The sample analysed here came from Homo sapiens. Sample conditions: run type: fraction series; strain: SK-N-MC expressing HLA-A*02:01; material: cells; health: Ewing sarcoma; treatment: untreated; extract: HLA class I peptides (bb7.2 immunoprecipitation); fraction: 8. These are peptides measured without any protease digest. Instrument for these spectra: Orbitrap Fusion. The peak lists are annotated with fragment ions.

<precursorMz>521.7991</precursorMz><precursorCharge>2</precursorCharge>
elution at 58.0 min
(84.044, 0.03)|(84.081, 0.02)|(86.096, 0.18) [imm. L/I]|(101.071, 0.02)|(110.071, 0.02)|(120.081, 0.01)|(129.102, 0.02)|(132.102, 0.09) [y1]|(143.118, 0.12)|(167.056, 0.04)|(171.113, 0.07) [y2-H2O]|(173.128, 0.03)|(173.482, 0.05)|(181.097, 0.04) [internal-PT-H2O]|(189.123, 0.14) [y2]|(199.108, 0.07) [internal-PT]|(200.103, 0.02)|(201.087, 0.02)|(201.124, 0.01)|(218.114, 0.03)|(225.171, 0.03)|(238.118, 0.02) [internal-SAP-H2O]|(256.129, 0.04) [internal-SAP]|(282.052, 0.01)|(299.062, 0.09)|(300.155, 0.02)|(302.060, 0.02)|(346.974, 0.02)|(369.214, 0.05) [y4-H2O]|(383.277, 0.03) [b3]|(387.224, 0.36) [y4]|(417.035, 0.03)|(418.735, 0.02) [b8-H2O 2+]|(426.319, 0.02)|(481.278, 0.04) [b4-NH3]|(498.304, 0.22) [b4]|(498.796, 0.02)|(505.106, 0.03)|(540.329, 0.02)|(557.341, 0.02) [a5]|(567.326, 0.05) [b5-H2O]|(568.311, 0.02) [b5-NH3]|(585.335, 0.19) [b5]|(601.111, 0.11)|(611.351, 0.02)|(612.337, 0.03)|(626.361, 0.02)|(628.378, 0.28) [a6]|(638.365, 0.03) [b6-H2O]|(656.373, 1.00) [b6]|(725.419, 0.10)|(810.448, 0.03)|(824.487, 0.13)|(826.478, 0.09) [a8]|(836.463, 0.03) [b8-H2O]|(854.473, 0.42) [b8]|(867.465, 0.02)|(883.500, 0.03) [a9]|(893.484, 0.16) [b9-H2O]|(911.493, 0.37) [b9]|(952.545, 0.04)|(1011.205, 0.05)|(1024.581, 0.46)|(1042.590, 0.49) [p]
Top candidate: RILDSAPTGI
Match confidence: secure
Formula: C45H79N13O15 | Explained intensity: 72% | Bond coverage: 6 of 9 | Protein match: E3 ubiquitin-protein ligase MIB1 (MIB1, Q86YT6) | Location: 69-78 | Protein's organism: Homo sapiens | Observed mass: 1041.584 Da | Residues whose order the peaks leave open: R1-L3, P7-T8